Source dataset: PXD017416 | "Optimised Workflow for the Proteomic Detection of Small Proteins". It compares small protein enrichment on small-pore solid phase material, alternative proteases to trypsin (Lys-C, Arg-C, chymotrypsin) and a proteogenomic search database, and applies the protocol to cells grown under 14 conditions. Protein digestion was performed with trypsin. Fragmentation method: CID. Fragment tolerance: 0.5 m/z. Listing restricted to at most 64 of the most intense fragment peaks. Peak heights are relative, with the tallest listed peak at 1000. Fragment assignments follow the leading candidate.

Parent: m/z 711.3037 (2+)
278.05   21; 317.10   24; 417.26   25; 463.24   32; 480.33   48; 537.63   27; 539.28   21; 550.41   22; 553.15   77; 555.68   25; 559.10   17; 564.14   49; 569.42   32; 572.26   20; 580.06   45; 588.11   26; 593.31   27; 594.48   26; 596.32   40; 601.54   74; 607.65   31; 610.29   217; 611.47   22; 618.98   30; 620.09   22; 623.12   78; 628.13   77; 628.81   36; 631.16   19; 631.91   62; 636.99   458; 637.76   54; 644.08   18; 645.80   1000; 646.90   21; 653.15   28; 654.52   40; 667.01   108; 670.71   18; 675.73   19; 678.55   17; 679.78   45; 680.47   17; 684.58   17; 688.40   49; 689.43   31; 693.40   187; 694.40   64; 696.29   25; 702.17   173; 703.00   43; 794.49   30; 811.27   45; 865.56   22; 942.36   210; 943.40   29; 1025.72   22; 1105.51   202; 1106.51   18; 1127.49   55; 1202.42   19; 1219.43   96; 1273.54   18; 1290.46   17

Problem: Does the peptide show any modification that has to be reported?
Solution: No, none to report.

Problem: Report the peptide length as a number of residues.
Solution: 12 residues.

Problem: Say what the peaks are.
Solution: y3 +NAI at 317.10, y4 +Y at 480.33, b6 at 696.29, b7 +D at 811.27, b8 +M at 942.36, b9 +Y at 1105.51, b10 +N at 1219.43, b10(2+) at 610.29, b11 +A at 1290.46, b11(2+) at 645.80, y4-NH3 at 463.24, y5-H2O at 593.31, b5-NH3 at 550.41, b11-H2O(2+) at 636.99, a5 at 539.28, prec-H2O(2+) at 702.17, b8 M+1 at 943.40

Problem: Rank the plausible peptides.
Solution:
1) SEVHNEDMYNAI - 99%